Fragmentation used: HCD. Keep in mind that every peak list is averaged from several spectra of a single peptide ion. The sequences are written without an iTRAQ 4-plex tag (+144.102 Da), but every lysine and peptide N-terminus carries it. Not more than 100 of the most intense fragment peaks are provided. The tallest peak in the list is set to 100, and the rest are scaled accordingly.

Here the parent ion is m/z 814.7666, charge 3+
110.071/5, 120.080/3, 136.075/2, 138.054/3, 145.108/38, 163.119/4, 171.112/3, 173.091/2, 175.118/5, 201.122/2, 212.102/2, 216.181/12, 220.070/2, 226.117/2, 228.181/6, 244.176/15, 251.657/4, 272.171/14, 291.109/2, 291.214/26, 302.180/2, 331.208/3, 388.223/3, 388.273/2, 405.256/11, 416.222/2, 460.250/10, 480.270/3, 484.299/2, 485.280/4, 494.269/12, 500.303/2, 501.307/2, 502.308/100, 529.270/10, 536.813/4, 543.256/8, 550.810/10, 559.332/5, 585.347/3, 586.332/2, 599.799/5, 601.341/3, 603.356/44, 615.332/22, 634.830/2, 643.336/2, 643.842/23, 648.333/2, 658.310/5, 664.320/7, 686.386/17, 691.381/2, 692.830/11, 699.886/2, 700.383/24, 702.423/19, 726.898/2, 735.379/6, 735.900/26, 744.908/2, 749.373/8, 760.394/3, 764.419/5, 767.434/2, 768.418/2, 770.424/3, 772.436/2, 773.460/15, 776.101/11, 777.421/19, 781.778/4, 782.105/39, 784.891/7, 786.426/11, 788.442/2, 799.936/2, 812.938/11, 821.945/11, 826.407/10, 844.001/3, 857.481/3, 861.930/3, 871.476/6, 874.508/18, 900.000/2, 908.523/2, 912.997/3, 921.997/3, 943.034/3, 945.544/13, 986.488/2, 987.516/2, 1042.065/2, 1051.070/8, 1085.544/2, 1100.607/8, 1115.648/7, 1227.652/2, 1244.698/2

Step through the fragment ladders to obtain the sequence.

The precursor at m/z 814.7666, charge 3+, has a neutral mass of 2441.278 Da.

y series | from C-terminus | start H2O + H+ (19.018):
y1 291.214: +272.196 = K(+144.10)
y2 405.256: +114.042 = N
y3 502.308: +97.052 = P
y4 603.356: +101.048 = T
y5 702.423: +99.067 = V
y6 773.460: +71.037 = A
y7 874.508: +101.048 = T
y8 945.544: +71.036 = A
y10 1115.648: +170.104 = possibly A + V, or G + L/I
y11 1244.698: +129.050 = E
Gap from the last y ion to MH+: 1197.59 = an unresolved gap

b series, N-terminal end first, starting from the mass of a proton (1.007):
b1 244.176: +243.169 = V with the terminal +144.10
b2 331.208: +87.032 = S
b3 460.250: +129.042 = E

From b 460.250, y 1244.698 and the neutral mass: 738.34 = an unresolved gap

These steps get as far as VSE[738.34]E[170.104]ATAVTPNK, leaving the gaps open.

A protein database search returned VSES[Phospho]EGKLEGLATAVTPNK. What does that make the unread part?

S[Phospho]EGK[iTRAQ4plex]L weighs 738.344, for the gap of 738.34.
GL weighs 170.106, for the gap of 170.104.
The whole peptide comes to 2441.278 Da, against 2441.278 measured.

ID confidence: very strong, 99%
Labelled peaks:
145.11	cleaved tag
171.11	internal GL
173.09	internal AT
201.12	internal VT
212.10	internal PN
216.18	a1
244.18	b1
251.66	y3^2+
291.21	y1
302.18	y4^2+
331.21	b2
405.26	y2
460.25	b3
484.30	y3-H2O
485.28	y3-NH3
494.27	b7-H3PO4^2+
502.31	y3
529.27	b4-H3PO4
543.26	b7^2+
550.81	b8-H3PO4^2+
585.35	y4-H2O
586.33	y4-NH3
599.80	b8^2+
603.36	y4
615.33	b9-H3PO4^2+
643.84	b10-H3PO4^2+
658.31	b5-H3PO4
664.32	b9^2+
692.83	b10^2+
700.38	b11-H3PO4^2+
702.42	y5
735.90	b12-H3PO4^2+
749.37	b11^2+
773.46	y6
782.11	prec-H3PO4^3+
784.89	b12^2+
786.43	b13-H3PO4^2+
821.95	b14-H3PO4^2+
826.41	b13-H2O^2+
844.00	y14^2+
857.48	y7-NH3
861.93	b14-H2O^2+
871.48	b15-H3PO4^2+
874.51	y7
900.00	y15-NH3^2+
908.52	y15^2+
922.00	b16-H3PO4^2+
943.03	y16-H3PO4^2+
945.54	y8
1051.07	y18-H3PO4^2+
1100.61	b8-H3PO4
1115.65	y10
1244.70	y11